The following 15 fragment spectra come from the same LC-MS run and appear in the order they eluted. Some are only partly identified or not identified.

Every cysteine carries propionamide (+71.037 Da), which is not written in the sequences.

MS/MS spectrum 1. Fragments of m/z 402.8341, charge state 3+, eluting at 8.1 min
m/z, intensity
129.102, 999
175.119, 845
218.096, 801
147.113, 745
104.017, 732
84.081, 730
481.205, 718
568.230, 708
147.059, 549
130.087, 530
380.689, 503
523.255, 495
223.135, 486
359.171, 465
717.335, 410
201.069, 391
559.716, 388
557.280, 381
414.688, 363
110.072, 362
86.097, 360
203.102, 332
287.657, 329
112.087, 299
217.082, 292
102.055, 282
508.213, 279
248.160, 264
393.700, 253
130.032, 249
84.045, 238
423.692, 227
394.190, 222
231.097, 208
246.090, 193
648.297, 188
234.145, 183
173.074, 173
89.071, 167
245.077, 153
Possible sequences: {"ACDEGHCTTK": "99%"}
Annotation: 129.10 y1-H2O, 218.10 a2, 147.11 y1, 84.08 immonium K-NH3, 481.21 y8++, 568.23 y9++, 130.09 y1-NH3, 523.26 y4, 359.17 y6++, 717.34 y6, 559.72 y9-NH3++, 414.69 y7-H2O++, 110.07 immonium H, 203.10 int(TT), 217.08 int(DE-CO), 102.06 immonium E, 248.16 y2, 84.05 immonium E-H2O, 423.69 y7++, 246.09 b2, 245.08 int(DE)

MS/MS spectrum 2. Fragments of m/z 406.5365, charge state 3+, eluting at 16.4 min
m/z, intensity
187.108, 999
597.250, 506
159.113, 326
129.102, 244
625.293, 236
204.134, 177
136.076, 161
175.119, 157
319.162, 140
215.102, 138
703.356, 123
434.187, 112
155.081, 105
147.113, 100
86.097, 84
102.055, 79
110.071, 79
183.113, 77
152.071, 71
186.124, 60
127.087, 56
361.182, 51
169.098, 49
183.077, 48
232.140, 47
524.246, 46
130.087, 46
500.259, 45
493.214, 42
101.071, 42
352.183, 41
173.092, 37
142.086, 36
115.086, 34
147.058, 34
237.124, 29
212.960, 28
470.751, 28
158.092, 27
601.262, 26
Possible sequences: {"EAEGKPLCSGR": "90%"}
Annotation: 175.12 y1, 703.36 y6, 86.10 immonium L/I, 102.06 a1, 183.08 b2-H2O, 232.14 y2, 500.26 y9-H2O++, 493.21 y4, 352.18 y6++, 173.09 a2, 158.09 y1-NH3

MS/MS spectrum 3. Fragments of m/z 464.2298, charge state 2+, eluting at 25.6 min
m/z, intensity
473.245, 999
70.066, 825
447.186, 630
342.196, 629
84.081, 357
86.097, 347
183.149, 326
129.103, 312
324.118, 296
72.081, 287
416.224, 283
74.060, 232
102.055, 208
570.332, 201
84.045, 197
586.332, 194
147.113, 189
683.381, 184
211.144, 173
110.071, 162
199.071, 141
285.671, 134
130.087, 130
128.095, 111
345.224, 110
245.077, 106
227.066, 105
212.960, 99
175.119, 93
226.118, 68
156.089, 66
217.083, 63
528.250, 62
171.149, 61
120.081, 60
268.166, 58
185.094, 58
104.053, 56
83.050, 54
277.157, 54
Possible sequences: {"EDPLGPSGR": "99%"}
Annotation: 473.25 y5, 70.07 immonium P, 342.20 y7++, 86.10 immonium L/I, 183.15 int(PL-CO), 324.12 b3-H2O, 416.22 y4, 102.06 a1, 84.05 immonium E-H2O, 586.33 y6, 683.38 y7, 211.14 int(PL), 245.08 b2, 227.07 b2-H2O, 175.12 y1, 217.08 a2, 268.17 int(PLG), 185.09 int(PS)

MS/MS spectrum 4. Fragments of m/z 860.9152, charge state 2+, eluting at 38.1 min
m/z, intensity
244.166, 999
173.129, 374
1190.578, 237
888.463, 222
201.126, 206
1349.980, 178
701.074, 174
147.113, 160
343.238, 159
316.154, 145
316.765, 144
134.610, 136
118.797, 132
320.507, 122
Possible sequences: {"SIDSQSSQSESEIVPK": "90%"}
Annotation: 244.17 y2, 173.13 a2, 1190.58 y11, 888.46 y8, 201.13 b2, 147.11 y1, 343.24 y3, 316.15 b3

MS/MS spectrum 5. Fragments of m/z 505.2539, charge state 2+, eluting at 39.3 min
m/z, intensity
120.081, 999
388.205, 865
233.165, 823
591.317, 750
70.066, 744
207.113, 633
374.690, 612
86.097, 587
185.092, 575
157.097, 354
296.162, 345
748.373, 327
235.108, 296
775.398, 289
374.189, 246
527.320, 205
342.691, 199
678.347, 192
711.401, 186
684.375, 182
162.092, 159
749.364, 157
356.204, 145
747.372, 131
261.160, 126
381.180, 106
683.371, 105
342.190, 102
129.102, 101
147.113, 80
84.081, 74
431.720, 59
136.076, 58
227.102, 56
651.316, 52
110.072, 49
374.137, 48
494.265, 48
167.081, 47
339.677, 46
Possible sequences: {"FSPSPLSM[+15.9949]K": "99%"}
Annotation: 120.08 immonium F, 388.21 y7++, 591.32 y5, 70.07 immonium P, 207.11 a2, 86.10 immonium L/I, 185.09 int(SP), 157.10 int(SP-CO), 296.16 y5++, 235.11 b2, 775.40 y7, 527.32 y5-CH4SO, 678.35 y6, 711.40 y7-CH4SO, 356.20 y7-CH4SO++, 381.18 y3, 129.10 y1-H2O, 147.11 y1, 84.08 immonium K-NH3, 431.72 y8++, 494.27 y4, 167.08 int(SP-H2O), 339.68 y6++

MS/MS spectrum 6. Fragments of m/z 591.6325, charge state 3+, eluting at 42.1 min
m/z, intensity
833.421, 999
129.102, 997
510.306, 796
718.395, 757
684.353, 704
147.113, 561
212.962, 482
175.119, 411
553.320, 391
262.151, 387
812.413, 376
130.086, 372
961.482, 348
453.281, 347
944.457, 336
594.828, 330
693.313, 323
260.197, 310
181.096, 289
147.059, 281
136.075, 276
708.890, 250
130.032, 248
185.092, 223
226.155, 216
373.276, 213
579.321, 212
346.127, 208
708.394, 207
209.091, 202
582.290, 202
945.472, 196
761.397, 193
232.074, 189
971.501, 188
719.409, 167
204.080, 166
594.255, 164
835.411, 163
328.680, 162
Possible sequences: {"KPNIGCQQDSEELLK": "99%"}
Annotation: 833.42 y7, 129.10 y1-H2O, 510.31 b5, 718.40 y6, 684.35 b6, 147.11 y1, 812.41 b7, 130.09 y1-NH3, 961.48 y8, 453.28 b4, 944.46 y8-NH3, 260.20 y2, 226.16 b2, 373.28 y3, 346.13 int(SEE), 232.07 int(GC), 204.08 int(GC-CO)

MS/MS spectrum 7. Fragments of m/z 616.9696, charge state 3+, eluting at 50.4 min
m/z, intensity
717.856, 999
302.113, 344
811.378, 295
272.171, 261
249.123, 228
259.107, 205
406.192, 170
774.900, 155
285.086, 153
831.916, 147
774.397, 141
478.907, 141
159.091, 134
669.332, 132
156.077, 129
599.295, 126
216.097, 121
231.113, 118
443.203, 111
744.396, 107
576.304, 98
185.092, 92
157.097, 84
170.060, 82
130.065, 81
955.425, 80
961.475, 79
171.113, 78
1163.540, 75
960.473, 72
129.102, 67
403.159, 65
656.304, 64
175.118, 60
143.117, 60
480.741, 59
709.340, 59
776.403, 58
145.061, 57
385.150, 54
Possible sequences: {"WDLPGEQRPSPQGEPR": "90%"}
Annotation: 717.86 y13++, 302.11 b2, 272.17 y2, 774.90 y14++ iso1, 831.92 y15++, 774.40 y14++, 478.91 y13+++, 159.09 immonium W, 669.33 y12++, 576.30 y10++, 185.09 int(PS), 157.10 int(PS-CO), 175.12 y1, 709.34 y13-NH3++

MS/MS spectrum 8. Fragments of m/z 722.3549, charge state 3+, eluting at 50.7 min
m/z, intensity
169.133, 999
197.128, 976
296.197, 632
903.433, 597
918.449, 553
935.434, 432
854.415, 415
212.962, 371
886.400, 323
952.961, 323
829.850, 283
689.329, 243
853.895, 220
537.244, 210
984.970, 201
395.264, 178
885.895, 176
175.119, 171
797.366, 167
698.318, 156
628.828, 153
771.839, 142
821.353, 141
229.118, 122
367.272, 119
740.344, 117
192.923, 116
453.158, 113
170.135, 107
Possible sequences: {"VPVVIDM[+15.9949]PEHNPGNLGGTM[+15.9949]R": "90%"}
Annotation: 169.13 a2, 197.13 b2, 296.20 b3, 903.43 y17-CH4SO++, 918.45 y9, 935.43 y17++, 886.40 y16++ iso1, 952.96 y18-CH4SO++, 689.33 y13-H2O++, 853.90 y16-CH4SO++, 537.24 y5, 984.97 y18++, 395.26 b4, 885.90 y16++, 175.12 y1, 698.32 y13++, 771.84 y14++, 229.12 int(ID), 367.27 a4, 170.14 a2 iso1

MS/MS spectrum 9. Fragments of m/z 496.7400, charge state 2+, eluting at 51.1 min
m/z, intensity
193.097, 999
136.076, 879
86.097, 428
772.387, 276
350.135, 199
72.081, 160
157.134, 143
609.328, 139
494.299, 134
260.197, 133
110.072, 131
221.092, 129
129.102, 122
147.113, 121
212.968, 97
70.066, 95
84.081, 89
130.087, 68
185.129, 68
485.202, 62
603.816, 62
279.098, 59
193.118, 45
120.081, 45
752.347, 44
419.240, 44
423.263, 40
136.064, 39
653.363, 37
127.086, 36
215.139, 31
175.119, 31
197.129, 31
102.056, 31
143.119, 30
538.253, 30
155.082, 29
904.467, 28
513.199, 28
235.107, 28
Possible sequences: {"GYYDAYLK": "99%"}
Annotation: 193.10 a2, 136.08 immonium Y, 86.10 immonium L/I, 772.39 y6, 350.14 int(YDA), 609.33 y5, 494.30 y4, 260.20 y2, 221.09 b2, 129.10 y1-H2O, 147.11 y1, 84.08 immonium K-NH3, 130.09 y1-NH3, 279.10 int(YD), 423.26 y3, 513.20 int(YYDA), 235.11 int(AY)

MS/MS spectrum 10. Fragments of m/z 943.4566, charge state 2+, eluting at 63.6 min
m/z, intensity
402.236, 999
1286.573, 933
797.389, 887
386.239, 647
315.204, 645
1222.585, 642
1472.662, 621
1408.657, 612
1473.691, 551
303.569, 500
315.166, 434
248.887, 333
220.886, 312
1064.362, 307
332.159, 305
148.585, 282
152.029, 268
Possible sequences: {"GISGVSVDM[+15.9949]NITYMSPAK": "90%"}
Annotation: 402.24 y4, 1286.57 y11, 797.39 y7, 315.20 y3, 1222.59 y11-CH4SO, 1472.66 y13, 315.17 b4

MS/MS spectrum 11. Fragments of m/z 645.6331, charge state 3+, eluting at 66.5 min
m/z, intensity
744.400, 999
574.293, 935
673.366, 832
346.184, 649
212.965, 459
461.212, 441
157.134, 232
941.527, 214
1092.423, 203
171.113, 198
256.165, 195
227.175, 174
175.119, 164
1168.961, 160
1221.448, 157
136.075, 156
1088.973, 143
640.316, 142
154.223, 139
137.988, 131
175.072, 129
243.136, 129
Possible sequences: {"SSGDNLSDMANVAVIDGNR": "90%"}
Annotation: 744.40 y7, 574.29 y5, 673.37 y6, 346.18 y3, 461.21 y4, 1092.42 b11, 171.11 int(VA), 175.12 y1, 175.07 b2

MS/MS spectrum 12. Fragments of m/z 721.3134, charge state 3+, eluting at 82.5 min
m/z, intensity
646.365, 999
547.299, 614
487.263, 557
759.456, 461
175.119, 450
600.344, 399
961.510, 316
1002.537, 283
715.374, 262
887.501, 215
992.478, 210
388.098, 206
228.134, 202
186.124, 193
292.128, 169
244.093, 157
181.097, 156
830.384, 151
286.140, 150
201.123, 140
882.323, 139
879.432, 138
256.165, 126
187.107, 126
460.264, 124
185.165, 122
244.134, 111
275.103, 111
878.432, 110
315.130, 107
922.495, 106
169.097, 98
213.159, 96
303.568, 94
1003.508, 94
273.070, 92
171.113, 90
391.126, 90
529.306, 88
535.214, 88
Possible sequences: {"YQNEAM[+15.9949]EMM[+15.9949]DQIVSWVR": "55%", "YQNEAM[+15.9949]EM[+15.9949]MDQIVSWVR": "30%", "YQNEAMEM[+15.9949]M[+15.9949]DQIVSWVR": "10%"}
Annotation for the first candidate: 646.37 y5, 547.30 y4, 759.46 y6, 175.12 y1, 1002.54 y8, 887.50 y7, 292.13 b2, 244.09 int(NE), 882.32 b7, 187.11 int(VS), 460.26 y3, 185.17 int(IV-CO), 275.10 b2-NH3, 315.13 int(NEA), 169.10 int(VS-H2O), 213.16 int(IV), 391.13 int(M[+15.9949]DQ), 535.21 b4

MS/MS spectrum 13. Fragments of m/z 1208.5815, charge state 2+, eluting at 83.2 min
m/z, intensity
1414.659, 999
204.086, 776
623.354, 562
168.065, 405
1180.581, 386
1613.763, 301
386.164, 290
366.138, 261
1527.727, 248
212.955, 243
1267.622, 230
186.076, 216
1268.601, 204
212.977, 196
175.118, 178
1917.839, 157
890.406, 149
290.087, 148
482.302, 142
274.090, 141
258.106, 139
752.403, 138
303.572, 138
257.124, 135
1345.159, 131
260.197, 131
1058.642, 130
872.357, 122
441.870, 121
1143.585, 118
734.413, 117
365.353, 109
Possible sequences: {"GAQEIFNELPCEYVEPHELK": "90%"}
Annotation: 1414.66 y11, 623.35 y5, 386.16 b4, 1527.73 y12, 752.40 y6, 257.12 b3, 260.20 y2, 1143.59 y9

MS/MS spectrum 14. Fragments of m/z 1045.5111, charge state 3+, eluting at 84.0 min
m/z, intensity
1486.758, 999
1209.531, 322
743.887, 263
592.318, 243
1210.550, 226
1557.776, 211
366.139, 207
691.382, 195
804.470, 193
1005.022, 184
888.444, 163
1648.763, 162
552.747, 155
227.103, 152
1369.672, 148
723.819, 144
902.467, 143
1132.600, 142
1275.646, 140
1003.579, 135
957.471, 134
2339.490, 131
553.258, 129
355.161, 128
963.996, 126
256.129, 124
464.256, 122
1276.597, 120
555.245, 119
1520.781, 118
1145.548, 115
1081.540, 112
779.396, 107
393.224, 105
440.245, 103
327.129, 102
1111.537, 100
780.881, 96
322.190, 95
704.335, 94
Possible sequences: {"LPGFTETAACM[+15.9949]PTGLAPEQEAQLVQAAFR": "90%"}
Annotation: 1486.76 y13, 1209.53 b11, 743.89 y13++, 592.32 y5, 1557.78 y14, 691.38 y6, 804.47 y7, 888.44 b9, 1648.76 b16, 227.10 int(PE), 1132.60 y10, 1003.58 y9, 355.16 int(PEQ), 256.13 int(PTG), 464.26 y4, 779.40 y14++, 393.22 y3, 322.19 y2

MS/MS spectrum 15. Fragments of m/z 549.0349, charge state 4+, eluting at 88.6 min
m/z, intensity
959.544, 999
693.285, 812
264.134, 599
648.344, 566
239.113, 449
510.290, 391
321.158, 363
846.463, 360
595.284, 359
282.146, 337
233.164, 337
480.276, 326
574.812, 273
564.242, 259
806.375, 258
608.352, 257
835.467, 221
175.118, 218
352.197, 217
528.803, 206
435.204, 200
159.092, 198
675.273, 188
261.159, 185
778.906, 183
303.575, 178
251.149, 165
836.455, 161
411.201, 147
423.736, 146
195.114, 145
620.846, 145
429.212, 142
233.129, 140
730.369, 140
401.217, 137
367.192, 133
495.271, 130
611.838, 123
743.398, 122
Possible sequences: {"THLPFHLLPPSFLEENCK": "99%"}
Annotation: 959.54 b8, 693.29 y5, 264.13 int(PPS-H2O), 239.11 b2, 321.16 y2, 846.46 b7, 282.15 int(PPS), 233.16 int(FL-CO), 480.28 b8++, 564.24 y4, 806.38 y6, 608.35 int(PFHLL), 352.20 b3, 528.80 b9++, 435.20 y3, 675.27 y5-H2O, 261.16 int(FL), 251.15 int(HL), 423.74 b7++, 195.11 int(PP), 620.85 b11++, 429.21 int(PPSF), 367.19 b6++, 495.27 int(HLPF), 611.84 b11-H2O++

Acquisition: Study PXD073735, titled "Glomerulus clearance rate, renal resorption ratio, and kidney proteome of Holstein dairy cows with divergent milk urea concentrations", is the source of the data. Sample organism: Bos taurus. Conditions of this sample: strain: German Holstein; material: kidney cortex and medulla; medium: total mixed ration, 15% crude protein. Proteins were proteolysed with trypsin. The spectra were recorded on Q Exactive HF.